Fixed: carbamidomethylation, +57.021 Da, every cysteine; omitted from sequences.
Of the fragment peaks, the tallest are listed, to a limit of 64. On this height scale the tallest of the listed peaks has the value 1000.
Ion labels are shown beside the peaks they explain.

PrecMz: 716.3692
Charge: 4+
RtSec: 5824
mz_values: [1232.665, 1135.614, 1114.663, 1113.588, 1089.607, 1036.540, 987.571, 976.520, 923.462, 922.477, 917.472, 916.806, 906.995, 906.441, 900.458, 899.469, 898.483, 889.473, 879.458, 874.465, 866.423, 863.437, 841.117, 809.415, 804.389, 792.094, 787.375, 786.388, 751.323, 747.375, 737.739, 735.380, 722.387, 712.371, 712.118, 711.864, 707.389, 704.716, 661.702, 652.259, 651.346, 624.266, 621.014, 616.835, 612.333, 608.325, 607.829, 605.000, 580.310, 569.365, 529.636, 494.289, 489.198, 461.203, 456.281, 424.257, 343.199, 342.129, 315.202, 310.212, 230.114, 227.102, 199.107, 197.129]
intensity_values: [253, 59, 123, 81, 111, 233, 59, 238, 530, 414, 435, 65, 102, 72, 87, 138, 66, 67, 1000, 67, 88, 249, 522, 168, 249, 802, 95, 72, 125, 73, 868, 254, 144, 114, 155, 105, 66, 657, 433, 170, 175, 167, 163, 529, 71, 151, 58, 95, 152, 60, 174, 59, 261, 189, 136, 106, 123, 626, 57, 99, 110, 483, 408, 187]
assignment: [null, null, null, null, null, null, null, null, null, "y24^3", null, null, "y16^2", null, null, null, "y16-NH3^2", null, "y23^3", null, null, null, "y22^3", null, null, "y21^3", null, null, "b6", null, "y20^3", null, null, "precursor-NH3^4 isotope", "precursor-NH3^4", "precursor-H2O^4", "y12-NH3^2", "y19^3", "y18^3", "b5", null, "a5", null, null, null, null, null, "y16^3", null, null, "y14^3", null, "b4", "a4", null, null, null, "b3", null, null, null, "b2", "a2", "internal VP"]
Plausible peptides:
  PEDFYVEGLPEGVPFRRPSTFGIPR [90%]
PTMs: none | Theoretical neutral mass: 2861.4501 Da | Mass error: -0.8 ppm | Cleavages seen: 9 of 24 | From protein: General transcription factor II-I (GTF2I, P78347) | Position in protein: 766-790 | Measured neutral mass: 2861.448 Da

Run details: The origin of the sample is Homo sapiens. Recorded for this sample: strain: U2OS; treatment: untreated; time: 0 h; extract: His10-SUMO-2 conjugate purification (denaturing). Fragmentation | HCD.